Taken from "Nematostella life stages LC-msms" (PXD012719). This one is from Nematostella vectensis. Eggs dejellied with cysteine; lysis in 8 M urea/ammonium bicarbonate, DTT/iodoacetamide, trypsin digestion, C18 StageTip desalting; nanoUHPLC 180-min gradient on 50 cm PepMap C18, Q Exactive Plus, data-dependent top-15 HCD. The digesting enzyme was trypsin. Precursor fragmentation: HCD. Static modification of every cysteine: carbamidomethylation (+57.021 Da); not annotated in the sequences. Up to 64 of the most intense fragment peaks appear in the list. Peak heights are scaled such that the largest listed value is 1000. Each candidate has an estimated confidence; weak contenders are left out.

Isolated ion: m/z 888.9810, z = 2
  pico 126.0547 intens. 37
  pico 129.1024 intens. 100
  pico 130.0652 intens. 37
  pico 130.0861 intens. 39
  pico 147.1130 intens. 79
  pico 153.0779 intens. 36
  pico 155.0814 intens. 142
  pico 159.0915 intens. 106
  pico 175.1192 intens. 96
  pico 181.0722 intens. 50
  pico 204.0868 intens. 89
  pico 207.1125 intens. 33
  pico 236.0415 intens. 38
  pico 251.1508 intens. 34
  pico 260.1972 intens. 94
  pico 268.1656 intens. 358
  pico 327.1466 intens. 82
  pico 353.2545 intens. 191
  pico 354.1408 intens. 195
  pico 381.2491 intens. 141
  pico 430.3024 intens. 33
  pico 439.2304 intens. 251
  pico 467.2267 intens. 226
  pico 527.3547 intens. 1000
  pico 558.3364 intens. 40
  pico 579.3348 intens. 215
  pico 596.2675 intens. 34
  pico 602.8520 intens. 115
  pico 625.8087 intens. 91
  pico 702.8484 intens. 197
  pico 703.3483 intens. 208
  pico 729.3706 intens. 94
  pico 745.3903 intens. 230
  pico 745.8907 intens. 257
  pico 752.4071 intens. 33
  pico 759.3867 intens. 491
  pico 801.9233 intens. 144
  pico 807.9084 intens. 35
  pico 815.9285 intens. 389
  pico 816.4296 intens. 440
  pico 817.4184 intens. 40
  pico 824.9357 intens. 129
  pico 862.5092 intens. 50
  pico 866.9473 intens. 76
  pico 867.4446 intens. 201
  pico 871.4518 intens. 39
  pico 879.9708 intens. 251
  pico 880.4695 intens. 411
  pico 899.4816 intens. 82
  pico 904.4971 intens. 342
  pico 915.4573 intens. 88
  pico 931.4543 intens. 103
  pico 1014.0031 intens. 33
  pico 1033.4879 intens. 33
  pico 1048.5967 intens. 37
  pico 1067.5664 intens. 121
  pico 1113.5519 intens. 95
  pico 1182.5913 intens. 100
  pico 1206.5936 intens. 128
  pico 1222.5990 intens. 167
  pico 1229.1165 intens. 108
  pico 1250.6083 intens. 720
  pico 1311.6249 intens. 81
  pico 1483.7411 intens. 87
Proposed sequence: WSAIDRWPTHPGLIK [99%]
PTMs: none | Chemical formula: C84H125N23O20 | Error: +0.2 ppm | Explained intensity: 58% | Bonds covered: 9 of 14 | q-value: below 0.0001 | Taxon: Nematostella vectensis | Neutral mass: 1775.947 Da
Peak assignments: 147.1130 is y1 | 260.1972 is y2 | 430.3024 is y4 | 527.3547 is y5 | 862.5092 is y8 | 1048.5967 is y9 | 602.8520 is y10^2 | 729.3706 is b6 | 915.4573 is b7 | 1113.5519 is b9 | 1250.6083 is b10 | 625.8087 is b10^2 | 702.8484 is b12^2 | 759.3867 is b13^2 | 815.9285 is b14^2 | 129.1024 is y1-H2O | 130.0861 is y1-NH3 | 327.1466 is b3-H2O | 879.9708 is p-H2O^2 | 880.4695 is p-NH3^2 | 155.0814 is int(PG) | 268.1656 is int(PGL) | 381.2491 is int(PGLI) | 159.0915 is imm. W | 703.3483 is b12^2 iso1 | 816.4296 is b14^2 iso1